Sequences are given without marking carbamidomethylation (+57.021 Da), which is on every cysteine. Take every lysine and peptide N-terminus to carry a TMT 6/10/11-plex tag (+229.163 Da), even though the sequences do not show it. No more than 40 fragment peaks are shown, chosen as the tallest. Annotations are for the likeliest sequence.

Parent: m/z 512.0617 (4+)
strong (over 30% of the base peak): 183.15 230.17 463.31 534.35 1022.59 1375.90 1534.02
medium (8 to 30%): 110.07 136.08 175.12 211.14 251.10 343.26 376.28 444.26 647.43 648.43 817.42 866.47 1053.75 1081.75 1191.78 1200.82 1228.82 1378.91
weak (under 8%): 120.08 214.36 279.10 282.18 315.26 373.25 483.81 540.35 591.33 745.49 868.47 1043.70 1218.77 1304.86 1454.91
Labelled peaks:
y1: 175.12
y4: 444.26
y5: 591.33
y7: 817.42
b3: 1081.75
b4: 1228.82
b6: 1454.91
a3: 1053.75
a4: 1200.82
Imm-H: 110.07
Imm-F: 120.08
intact tag: 230.17
Possible sequences:
1. KKHFPEFPATR - high, 90%
Calculated mass: 2044.2191 Da
Backbone bonds with an ion: 5 of 10
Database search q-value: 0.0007
Precursor neutral mass: 2044.218 Da

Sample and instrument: This one is from Homo sapiens. Conditions of this sample: strain: iPSC line with NKX2-1 GFP and SFTPC tdTomato reporters; material: iPSC-derived alveolar epithelial type 2 cells; genotype: doxycycline-inducible KRAS G12D in AAVS1; extract: whole proteome; tmt mix: doxycycline vs vehicle. Proteolysis was carried out with trypsin. Mass spectrometer used: Q Exactive HF-X. Fragment peaks have been charge-reduced to 1+ wherever their charge could be determined.